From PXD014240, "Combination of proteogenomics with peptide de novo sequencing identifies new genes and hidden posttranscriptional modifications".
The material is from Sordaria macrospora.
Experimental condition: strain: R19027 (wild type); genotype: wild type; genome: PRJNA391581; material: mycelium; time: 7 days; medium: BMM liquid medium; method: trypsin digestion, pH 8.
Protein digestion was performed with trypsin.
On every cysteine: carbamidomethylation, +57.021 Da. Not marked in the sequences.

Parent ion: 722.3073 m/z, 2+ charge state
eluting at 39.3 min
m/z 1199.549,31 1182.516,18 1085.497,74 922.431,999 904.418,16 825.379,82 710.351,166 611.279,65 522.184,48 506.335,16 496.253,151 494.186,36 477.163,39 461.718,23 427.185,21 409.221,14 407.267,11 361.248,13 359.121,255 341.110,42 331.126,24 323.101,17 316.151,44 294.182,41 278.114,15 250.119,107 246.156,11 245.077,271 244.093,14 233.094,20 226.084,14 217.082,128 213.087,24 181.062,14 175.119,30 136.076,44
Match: DENYPDVDSYAR (confident, 99%)
Modified residues: none; Formula: C61H86N16O25; Calculated monoisotopic mass: 1442.5950 Da; Mass error: +3.5 ppm; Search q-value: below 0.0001; Protein's organism: Sordaria macrospora; Precursor neutral mass: 1442.600 Da; Order not fixed by the main ion series: D1-E2
Peak annotations: y1 = 175.119; y2 = 246.156; y3 = 409.221; y4 = 496.253; y5 = 611.279; y6 = 710.351; y7 = 825.379; y8 = 922.431; y8^2 = 461.718; y9 = 1085.497; y10 = 1199.549; b2 = 245.077; b3 = 359.121; b4 = 522.184; y8-H2O = 904.418; y10-NH3 = 1182.516; b3-H2O = 341.110; a2 = 217.082; a3 = 331.126; a4 = 494.186; PD internal = 213.087; EN-H2O internal = 226.084; EN internal = 244.093; NY-CO internal = 250.119; NY internal = 278.114; PDVD internal = 427.185; Imm-Y = 136.076